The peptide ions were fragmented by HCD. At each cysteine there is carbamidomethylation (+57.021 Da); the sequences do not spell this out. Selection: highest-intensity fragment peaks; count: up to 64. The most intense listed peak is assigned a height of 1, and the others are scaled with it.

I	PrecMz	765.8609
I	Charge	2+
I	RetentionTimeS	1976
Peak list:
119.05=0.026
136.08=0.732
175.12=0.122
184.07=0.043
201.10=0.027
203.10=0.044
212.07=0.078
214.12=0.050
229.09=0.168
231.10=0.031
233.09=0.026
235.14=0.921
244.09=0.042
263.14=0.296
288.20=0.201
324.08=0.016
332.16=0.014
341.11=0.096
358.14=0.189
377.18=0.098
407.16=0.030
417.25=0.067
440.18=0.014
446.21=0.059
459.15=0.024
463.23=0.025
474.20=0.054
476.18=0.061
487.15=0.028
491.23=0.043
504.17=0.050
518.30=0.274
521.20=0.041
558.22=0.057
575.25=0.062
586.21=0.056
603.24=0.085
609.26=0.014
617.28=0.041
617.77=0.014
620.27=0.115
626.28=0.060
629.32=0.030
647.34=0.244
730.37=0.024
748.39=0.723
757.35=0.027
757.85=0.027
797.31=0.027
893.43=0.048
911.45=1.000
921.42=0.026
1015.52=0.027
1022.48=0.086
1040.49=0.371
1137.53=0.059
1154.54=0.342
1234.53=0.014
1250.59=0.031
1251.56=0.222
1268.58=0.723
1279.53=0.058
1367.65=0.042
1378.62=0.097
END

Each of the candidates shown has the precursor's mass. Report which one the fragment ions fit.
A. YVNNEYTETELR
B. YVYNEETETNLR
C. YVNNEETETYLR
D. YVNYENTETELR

A, that is, YVNNEYTETELR.

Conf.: 0.99
Ion assignments: 175.12: y1; 288.20: y2; 417.25: y3; 518.30: y4; 647.34: y5; 748.39: y6; 911.45: y7; 1040.49: y8; 1154.54: y9; 1268.58: y10; 1367.65: y11; 263.14: b2; 377.18: b3; 491.23: b4; 620.27: b5; 629.32: y5-H2O; 730.37: y6-H2O; 893.43: y7-H2O; 1022.48: y8-H2O; 1251.56: y10-NH3; 626.28: y10-NH3(2+); 474.20: b4-NH3; 603.24: b5-NH3; 235.14: a2; 463.23: a4; 757.35: parent-NH3(2+); 201.10: internal NN-CO; 203.10: internal TE-CO; 214.12: internal VN; 229.09: internal NN; 231.10: internal TE; 244.09: internal NE; 358.14: internal NNE; 407.16: internal NEY; 521.20: internal NNEY; 136.08: Y immonium; 757.85: parent-NH3(2+) iso1